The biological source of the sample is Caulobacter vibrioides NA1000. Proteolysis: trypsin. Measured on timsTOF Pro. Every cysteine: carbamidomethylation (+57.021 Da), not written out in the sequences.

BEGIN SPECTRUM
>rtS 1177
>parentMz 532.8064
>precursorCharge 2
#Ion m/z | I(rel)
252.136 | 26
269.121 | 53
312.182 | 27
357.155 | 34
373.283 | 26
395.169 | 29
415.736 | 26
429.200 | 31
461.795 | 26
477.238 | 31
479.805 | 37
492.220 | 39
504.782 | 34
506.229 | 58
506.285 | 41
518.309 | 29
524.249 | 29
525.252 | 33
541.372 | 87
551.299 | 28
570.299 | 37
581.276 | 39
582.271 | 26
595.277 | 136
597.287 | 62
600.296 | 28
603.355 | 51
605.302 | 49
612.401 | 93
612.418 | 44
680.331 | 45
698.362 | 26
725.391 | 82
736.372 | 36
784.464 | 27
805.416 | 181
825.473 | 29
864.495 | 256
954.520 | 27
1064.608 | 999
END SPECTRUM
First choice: SIDHAAPILK
Assignment confidence: very high, 99%
Modified residues: none; Backbone bonds with an ion: 6 of 9; Species: Caulobacter vibrioides; Observed mass: 1063.598 Da; Residues the ladder does not order: S1-I2, D3-H4, L9-K10
What each peak is: 1064.608 = p; 864.495 = y8; 805.416 = b8; 595.277 = b6; 612.401 = y6; 541.372 = y5; 506.229 = b5-H2O; 524.249 = b5; 395.169 = internal DHAA; 373.283 = y3